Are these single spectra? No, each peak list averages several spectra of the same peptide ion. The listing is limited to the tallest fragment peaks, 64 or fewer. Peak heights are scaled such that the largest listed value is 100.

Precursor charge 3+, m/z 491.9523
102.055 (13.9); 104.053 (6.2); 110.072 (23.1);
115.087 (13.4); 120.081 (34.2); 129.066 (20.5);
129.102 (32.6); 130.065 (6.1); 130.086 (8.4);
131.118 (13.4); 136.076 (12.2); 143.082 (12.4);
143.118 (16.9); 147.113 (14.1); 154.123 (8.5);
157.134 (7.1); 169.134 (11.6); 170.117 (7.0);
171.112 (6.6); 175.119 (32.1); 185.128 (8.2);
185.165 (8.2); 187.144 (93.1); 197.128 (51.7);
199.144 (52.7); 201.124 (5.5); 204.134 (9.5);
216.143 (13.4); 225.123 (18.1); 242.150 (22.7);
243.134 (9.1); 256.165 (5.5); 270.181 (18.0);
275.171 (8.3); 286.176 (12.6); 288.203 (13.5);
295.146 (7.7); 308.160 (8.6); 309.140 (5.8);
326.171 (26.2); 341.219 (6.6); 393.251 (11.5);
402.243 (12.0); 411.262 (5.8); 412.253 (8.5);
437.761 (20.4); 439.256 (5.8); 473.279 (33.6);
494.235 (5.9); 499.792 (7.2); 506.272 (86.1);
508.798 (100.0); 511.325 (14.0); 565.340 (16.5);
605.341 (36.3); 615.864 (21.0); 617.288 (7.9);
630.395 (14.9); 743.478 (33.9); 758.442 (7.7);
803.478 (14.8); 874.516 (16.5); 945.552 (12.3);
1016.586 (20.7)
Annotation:
175.119: y1 +R
506.272: y4 +PSF
605.341: y5 +V
243.134: b2 +EI
225.123: b2-H2O
326.171: b3-H2O
439.256: b4-H2O
102.055: a1
256.165: internal IAA
286.176: internal TIA
120.081: Imm-F
Top candidate: EITIAAAK[+71.0371]VPSFR
Posterior probability: 90%
Alternative assignments: n/a
Molecular formula: C67H112N18O19 | Calculated monoisotopic mass: 1472.8351 Da | Matched intensity: 23% | Bonds covered: 4 of 12 | Stretches of unproven order: E1-I2, T3-K8, P10-F12

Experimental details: This sample is of Escherichia coli origin. Acquired with HCD fragmentation.